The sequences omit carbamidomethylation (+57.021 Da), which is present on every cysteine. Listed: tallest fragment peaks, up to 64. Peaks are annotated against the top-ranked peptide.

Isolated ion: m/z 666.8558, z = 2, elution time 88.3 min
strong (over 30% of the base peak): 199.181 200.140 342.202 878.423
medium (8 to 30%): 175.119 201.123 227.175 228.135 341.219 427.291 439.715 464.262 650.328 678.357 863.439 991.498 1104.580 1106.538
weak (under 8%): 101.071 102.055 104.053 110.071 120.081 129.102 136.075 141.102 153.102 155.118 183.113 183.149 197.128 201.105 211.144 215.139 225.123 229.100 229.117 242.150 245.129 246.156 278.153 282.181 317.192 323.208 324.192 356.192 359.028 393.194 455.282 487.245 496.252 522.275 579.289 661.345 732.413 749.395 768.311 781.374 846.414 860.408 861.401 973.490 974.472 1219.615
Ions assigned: y8 (878.42), b3 (342.20), a2 (199.18), b2 (227.18), y9 (991.50), y10 (1106.54), internal TV (201.12), y8++ (439.72), a4 (427.29), y1 (175.12), y6 (650.33), y9-NH3 (974.47), y7 (781.37), internal TV-H2O (183.11), y8-NH3 (861.40), y8-H2O (860.41), y2-NH3 (245.13), y9++ (496.25), internal LD (229.12), internal IP-CO (183.15), b3-H2O (324.19), y9-H2O++ (487.25), y9-H2O (973.49), b4 (455.28), internal PM-CO (201.11), internal IP (211.14), internal PM (229.10), M immonium (104.05), y11 (1219.62), y3 (393.19)
Sequence: ILDIPMGTVMSR
Confidence in the match: 99%
Calculated monoisotopic mass: 1331.6941 Da
Matched intensity: 66%
Organism: Paracoccus denitrificans
Observed mass: 1331.697 Da
Order not fixed by the main ion series: G7-V9, M10-S11

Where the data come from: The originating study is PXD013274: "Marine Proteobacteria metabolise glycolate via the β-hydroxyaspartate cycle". The sample under study is from Paracoccus denitrificans PD1222. Conditions of this sample: strain: PD1222; material: cells; time: mid-exponential phase; extract: SDS lysate, tryptic peptides (SP3). Digested with trypsin. Measured on Q Exactive.